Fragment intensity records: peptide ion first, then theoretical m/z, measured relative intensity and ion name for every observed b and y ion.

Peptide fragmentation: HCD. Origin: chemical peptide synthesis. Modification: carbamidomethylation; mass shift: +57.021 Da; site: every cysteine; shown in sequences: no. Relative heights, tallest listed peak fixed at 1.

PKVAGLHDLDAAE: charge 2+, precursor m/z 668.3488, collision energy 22
148.060 [0.084] "y1"
219.098 [0.091] "y2"
226.155 [0.118] "b2"
290.135 [0.047] "y3"
325.223 [0.065] "b3"
396.261 [0.043] "b4"
405.162 [0.023] "y4"
409.730 [0.007] "b8++"
453.282 [0.006] "b5"
466.272 [0.021] "b9++"
518.246 [0.025] "y5"
523.785 [0.115] "b10++"
559.304 [0.381] "b11++"
566.366 [0.065] "b6"
594.822 [1.000] "b12++"
619.822 [0.029] "y12++"
633.273 [0.020] "y6"
703.425 [0.045] "b7"
770.332 [0.067] "y7"
818.452 [0.040] "b8"
883.416 [0.009] "y8"
931.536 [0.035] "b9"
940.437 [0.036] "y9"
1011.474 [0.052] "y10"
1046.563 [0.054] "b10"
1110.543 [0.084] "y11"
1117.600 [0.054] "b11"
1188.637 [0.032] "b12"
1238.638 [0.007] "y12"

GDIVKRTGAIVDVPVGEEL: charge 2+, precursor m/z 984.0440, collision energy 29
132.102 [0.012] "y1"
173.056 [0.003] "b2"
261.145 [0.046] "y2"
286.140 [0.076] "b3"
385.208 [0.029] "b4"
390.187 [0.008] "y3"
447.209 [0.030] "y4"
449.759 [0.004] "b9++"
506.301 [0.013] "b10++"
546.277 [0.017] "y5"
555.835 [0.031] "b11++"
613.349 [0.194] "b12++"
643.330 [1.000] "y6"
662.883 [0.171] "b13++"
669.404 [0.033] "b6"
711.409 [0.163] "b14++"
742.398 [0.146] "y7"
760.943 [0.160] "b15++"
770.452 [0.016] "b7"
789.454 [0.039] "b16++"
791.944 [0.013] "y15++"
827.473 [0.016] "b8"
841.478 [0.013] "y16++"
853.975 [0.114] "b17++"
857.425 [0.008] "y8"
898.020 [0.038] "y17++"
898.510 [0.062] "b9"
918.497 [0.131] "b18++"
956.494 [0.017] "y9"
1011.595 [0.110] "b10"
1110.663 [0.113] "b11"
1225.690 [0.599] "b12"
1324.758 [0.766] "b13"
1454.785 [0.033] "y14"
1520.880 [0.051] "b15"
1577.901 [0.025] "b16"
1582.880 [0.021] "y15"
1706.944 [0.022] "b17"

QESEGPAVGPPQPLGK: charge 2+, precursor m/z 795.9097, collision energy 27
147.113 [0.068] "y1"
204.134 [0.129] "y2"
258.108 [0.092] "b2"
345.140 [0.042] "b3"
414.271 [0.418] "y4"
474.183 [0.073] "b4"
530.811 [0.040] "y11++"
531.205 [0.076] "b5"
559.322 [0.046] "y12++"
639.382 [0.033] "y6"
667.359 [0.053] "y14++"
699.294 [0.105] "b7"
736.435 [0.297] "y7"
793.457 [1.000] "y8"
798.363 [0.317] "b8"
855.384 [0.092] "b9"
892.525 [0.133] "y9"
1060.615 [0.323] "y11"
1117.636 [0.350] "y12"
1177.548 [0.096] "b12"
1246.679 [0.060] "y13"
1333.711 [0.039] "y14"
1387.685 [0.036] "b14"

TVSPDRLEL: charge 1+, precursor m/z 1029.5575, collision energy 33
201.123 [0.069] "b2"
288.155 [0.039] "b3"
530.330 [1.000] "y4"
656.336 [0.377] "b6"
742.409 [0.143] "y6"
769.420 [0.067] "b7"
829.441 [0.115] "y7"
898.463 [0.361] "b8"
928.510 [0.045] "y8"

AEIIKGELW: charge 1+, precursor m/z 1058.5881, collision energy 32
201.087 [0.345] "b2"
314.171 [1.000] "b3"
427.255 [0.224] "b4"
555.350 [0.068] "b5"
612.372 [0.173] "b6"
632.340 [0.473] "y5"
741.414 [0.441] "b7"
745.424 [0.100] "y6"
854.498 [0.279] "b8"

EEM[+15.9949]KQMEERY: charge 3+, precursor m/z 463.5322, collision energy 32
182.081 [0.041] "y1"
259.092 [0.024] "b2"
338.182 [0.171] "y2"
364.158 [0.046] "y5++"
406.128 [0.010] "b3"
467.225 [0.682] "y3"
492.234 [0.116] "y7++"
565.752 [0.117] "y8++"
596.267 [1.000] "y4"
630.273 [0.017] "y9++"
662.281 [0.021] "b5"
727.308 [0.501] "y5"
855.367 [0.178] "y6"
983.461 [0.022] "y7"

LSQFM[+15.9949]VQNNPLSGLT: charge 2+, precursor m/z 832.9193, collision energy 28
120.066 [0.098] "y1"
201.123 [0.054] "b2"
233.150 [0.201] "y2"
290.171 [0.036] "y3"
329.182 [0.120] "b3"
377.203 [0.160] "y4"
476.250 [0.131] "b4"
490.287 [0.029] "y5"
587.340 [0.556] "y6"
623.286 [0.336] "b5"
701.383 [0.107] "y7"
722.354 [0.427] "b6"
815.426 [0.124] "y8"
850.413 [0.210] "b7"
943.484 [0.083] "y9"
964.456 [0.162] "b8"
1042.553 [0.056] "y10"
1078.499 [1.000] "b9"
1175.551 [0.025] "b10"
1189.588 [0.029] "y11"
1288.635 [0.121] "b11"
1375.667 [0.038] "b12"
1432.689 [0.151] "b13"

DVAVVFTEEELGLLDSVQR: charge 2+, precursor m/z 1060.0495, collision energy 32
175.119 [0.092] "y1"
215.103 [0.342] "b2"
286.140 [1.000] "b3"
303.178 [0.112] "y2"
385.208 [0.776] "b4"
402.246 [0.059] "y3"
484.277 [0.281] "b5"
489.278 [0.526] "y4"
604.305 [0.343] "y5"
631.345 [0.065] "b6"
717.389 [0.315] "y6"
732.393 [0.052] "b7"
830.473 [0.215] "y7"
861.435 [0.023] "b8"
887.495 [0.866] "y8"
990.478 [0.054] "b9"
1000.579 [0.353] "y9"
1119.520 [0.052] "b10"
1129.621 [0.250] "y10"
1258.664 [0.330] "y11"
1289.626 [0.021] "b12"
1387.706 [0.275] "y12"
1488.754 [0.447] "y13"
1635.822 [0.604] "y14"
1717.853 [0.009] "b16"
1734.891 [0.278] "y15"

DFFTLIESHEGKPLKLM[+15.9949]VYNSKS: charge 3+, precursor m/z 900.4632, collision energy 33
106.050 [0.076] "y1"
234.145 [0.211] "y2"
263.103 [1.000] "b2"
321.177 [0.129] "y3"
410.171 [0.341] "b3"
435.220 [0.143] "y4"
511.219 [0.415] "b4"
598.283 [0.206] "y5"
624.303 [0.082] "b5"
648.355 [0.108] "y11++"
697.352 [0.107] "y6"
805.435 [0.102] "y14++"
844.387 [0.093] "y7"
871.959 [0.165] "b15++"
873.964 [0.182] "y15++"
917.480 [0.176] "y16++"
957.471 [0.151] "y8"
982.001 [0.228] "y17++"
1038.543 [0.306] "y18++"
1095.085 [0.143] "y19++"
1145.609 [0.218] "y20++"

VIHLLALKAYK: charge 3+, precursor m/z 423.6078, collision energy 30
147.113 [0.245] "y1"
213.160 [0.103] "b2"
255.158 [0.038] "y4++"
310.176 [0.208] "y2"
311.700 [0.036] "y5++"
347.218 [0.068] "y6++"
350.219 [0.232] "b3"
381.213 [0.317] "y3"
403.760 [0.060] "y7++"
460.302 [0.123] "y8++"
463.303 [0.127] "b4"
480.324 [0.013] "b9++"
509.308 [0.260] "y4"
528.832 [1.000] "y9++"
576.387 [0.091] "b5"
585.374 [0.112] "y10++"
622.392 [0.113] "y5"
647.424 [0.139] "b6"
693.429 [0.282] "y6"
760.508 [0.037] "b7"
806.513 [0.520] "y7"
919.598 [0.274] "y8"

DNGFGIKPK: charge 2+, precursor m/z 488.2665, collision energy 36
147.113 [0.161] "y1"
230.077 [0.537] "b2"
244.166 [1.000] "y2"
271.687 [0.014] "y5++"
287.099 [0.357] "b3"
345.221 [0.040] "y6++"
372.261 [0.360] "y3"
373.732 [0.037] "y7++"
430.753 [0.014] "y8++"
434.167 [0.007] "b4"
485.345 [0.056] "y4"
491.188 [0.014] "b5"
542.366 [0.659] "y5"
689.434 [0.131] "y6"
746.456 [0.238] "y7"
829.420 [0.008] "b8"

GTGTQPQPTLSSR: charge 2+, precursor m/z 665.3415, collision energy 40
159.076 [0.123] "b2"
175.119 [0.098] "y1"
216.098 [0.024] "b3"
262.151 [0.028] "y2"
317.146 [0.056] "b4"
349.183 [0.065] "y3"
462.267 [0.034] "y4"
563.315 [0.028] "y5"
660.367 [0.462] "y6"
788.426 [0.056] "y7"
885.479 [1.000] "y8"
1013.537 [0.066] "y9"

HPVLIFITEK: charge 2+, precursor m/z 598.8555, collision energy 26
147.113 [0.129] "y1"
235.119 [0.442] "b2"
276.155 [0.087] "y2"
334.187 [0.037] "b3"
377.203 [0.136] "y3"
447.271 [0.034] "b4"
461.281 [0.010] "b8++"
490.287 [0.048] "y4"
530.326 [1.000] "y9++"
560.355 [0.057] "b5"
637.356 [0.126] "y5"
707.424 [0.083] "b6"
750.440 [0.131] "y6"
820.508 [0.072] "b7"
863.524 [0.356] "y7"
921.556 [0.045] "b8"
962.592 [0.398] "y8"
1050.598 [0.061] "b9"
1059.645 [0.659] "y9"